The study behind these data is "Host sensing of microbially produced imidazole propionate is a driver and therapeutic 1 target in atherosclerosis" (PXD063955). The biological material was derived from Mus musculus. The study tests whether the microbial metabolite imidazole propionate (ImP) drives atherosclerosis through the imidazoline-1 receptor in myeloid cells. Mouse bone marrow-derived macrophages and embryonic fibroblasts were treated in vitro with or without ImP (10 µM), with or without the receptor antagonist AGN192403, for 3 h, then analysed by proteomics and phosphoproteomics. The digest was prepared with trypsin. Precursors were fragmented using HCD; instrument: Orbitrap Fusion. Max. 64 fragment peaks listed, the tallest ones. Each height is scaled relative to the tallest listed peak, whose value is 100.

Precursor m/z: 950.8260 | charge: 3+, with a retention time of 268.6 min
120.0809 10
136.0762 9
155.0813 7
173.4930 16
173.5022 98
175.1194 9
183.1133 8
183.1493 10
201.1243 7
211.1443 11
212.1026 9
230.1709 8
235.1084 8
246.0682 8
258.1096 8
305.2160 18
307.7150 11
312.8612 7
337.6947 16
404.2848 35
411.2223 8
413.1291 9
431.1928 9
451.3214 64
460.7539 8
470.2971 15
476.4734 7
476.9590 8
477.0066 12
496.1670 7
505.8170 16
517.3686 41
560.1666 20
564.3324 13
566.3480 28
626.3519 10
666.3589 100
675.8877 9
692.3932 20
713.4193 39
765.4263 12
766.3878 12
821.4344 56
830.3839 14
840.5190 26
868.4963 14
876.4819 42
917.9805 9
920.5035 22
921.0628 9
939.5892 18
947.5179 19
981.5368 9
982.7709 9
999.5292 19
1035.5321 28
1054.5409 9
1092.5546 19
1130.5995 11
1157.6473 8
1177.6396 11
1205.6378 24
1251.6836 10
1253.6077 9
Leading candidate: [TMTpro]-GTTQEVDGLSQTDGPLAYFDK[TMTpro] (confident, 99%)
Calculated mass: 2849.4580 Da; Intensity explained: 37%; Bonds covered: 13 of 20; Protein's organism: Mus musculus; Precursor neutral mass: 2849.456 Da
Annotation:
ion	m/z
immonium F	120.08
immonium Y	136.08
intact tag	305.22
y1+	451.32
b3+	564.33
y2+	566.35
b4+	692.39
y3+	713.42
b5+	821.43
y4+	876.48
b6+	920.50
y5+	947.52
b7+	1035.53
b8+	1092.55
y7+	1157.65
a9+	1177.64
b9+	1205.64
Probable co-eluting peptide: [TMTpro]-VLPPEVADGSVVDDGVYAVPPPAER (3+), giving y1+ 175.12, b2+ 517.37, y6+ 666.36, y7+ 765.43, b5+ 840.52, b6+ 939.59, y9+ 999.53